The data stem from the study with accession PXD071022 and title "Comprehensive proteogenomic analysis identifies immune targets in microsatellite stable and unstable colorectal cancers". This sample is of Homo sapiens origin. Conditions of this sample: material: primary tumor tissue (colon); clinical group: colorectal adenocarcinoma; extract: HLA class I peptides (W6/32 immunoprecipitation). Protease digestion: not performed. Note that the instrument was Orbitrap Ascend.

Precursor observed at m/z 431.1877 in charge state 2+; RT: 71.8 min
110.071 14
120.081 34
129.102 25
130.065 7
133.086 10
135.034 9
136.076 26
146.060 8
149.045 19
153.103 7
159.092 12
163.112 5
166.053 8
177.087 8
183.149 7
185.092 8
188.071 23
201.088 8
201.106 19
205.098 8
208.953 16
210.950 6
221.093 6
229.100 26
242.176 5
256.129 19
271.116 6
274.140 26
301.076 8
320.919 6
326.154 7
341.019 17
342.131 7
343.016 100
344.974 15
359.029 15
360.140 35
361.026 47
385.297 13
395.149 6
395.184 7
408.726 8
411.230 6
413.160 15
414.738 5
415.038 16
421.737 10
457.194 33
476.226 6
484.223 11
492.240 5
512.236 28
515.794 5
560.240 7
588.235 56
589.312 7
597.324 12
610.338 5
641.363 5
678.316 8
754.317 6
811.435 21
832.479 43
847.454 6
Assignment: MPMPMPSA
Probability: 99%
Elemental formula: C36H60N8O10S3
Calculated monoisotopic mass: 860.3595 Da
Intensity explained: 26%
Protein match: IST1 homolog (IST1, P53990)
Observed mass: 860.361 Da
Order not fixed by the main ion series: M1-P2, S7-A8
Annotation: y2+ 177.09 | y3+ 274.14 | b2+ 229.10 | b3+ 360.14 | b4+ 457.19 | b5+ 588.24 | y3-H2O+ 256.13 | y5-H2O+ 484.22 | b3-H2O+ 342.13 | a2+ 201.11 | a5+ 560.24 | int PMP 326.15